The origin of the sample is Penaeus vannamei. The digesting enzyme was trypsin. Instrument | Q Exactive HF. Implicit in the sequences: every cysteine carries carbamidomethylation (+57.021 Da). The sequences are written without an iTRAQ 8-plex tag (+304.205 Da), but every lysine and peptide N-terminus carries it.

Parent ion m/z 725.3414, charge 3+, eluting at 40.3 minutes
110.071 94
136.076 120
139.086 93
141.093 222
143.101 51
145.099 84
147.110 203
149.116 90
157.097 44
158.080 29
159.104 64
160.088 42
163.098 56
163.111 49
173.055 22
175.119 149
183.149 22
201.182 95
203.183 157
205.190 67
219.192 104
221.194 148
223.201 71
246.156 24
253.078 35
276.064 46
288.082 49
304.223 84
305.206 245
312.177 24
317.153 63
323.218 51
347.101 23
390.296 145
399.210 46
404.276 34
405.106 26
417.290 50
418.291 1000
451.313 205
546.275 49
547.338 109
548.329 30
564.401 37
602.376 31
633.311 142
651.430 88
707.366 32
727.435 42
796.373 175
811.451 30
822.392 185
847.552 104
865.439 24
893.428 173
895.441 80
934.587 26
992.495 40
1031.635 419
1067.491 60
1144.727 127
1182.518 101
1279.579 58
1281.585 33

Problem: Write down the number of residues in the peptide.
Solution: A total of 16 residues.

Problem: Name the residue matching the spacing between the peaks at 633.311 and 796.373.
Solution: Gap: 163.062 | Match: tyrosine (Y) | Residue mass: 163.063

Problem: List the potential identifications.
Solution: IECDAVDGDVYSFSHR
Confidence in the match: almost certain, 99%
Competing matches: none close

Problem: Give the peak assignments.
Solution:
m/z 175.119: y1
m/z 312.177: y2
m/z 399.210: y3
m/z 546.275: y4
m/z 633.311: y5
m/z 317.153: y5++
m/z 796.373: y6
m/z 895.441: y7
m/z 1067.491: y9
m/z 1182.518: y10
m/z 1281.585: y11
m/z 418.291: b1
m/z 547.338: b2
m/z 707.366: b3
m/z 822.392: b4
m/z 893.428: b5
m/z 992.495: b6
m/z 1279.579: b9
m/z 390.296: a1
m/z 865.439: a5
m/z 173.055: int. DG
m/z 276.064: int. CD
m/z 288.082: int. DGD
m/z 347.101: int. CDA
m/z 405.106: int. ECD
m/z 110.071: Imm-H
m/z 136.076: Imm-Y

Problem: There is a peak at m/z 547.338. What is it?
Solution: Ion: b2. m/z: 547.338. Corresponds to the first 2 residues (IE), charge 1+.

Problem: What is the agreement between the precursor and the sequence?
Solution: The calculated m/z comes out at 725.3424, for an error of -1.3 ppm.

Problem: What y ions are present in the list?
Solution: y1, y2, y3, y4, y5, y6, y7, y9, y10 and y11.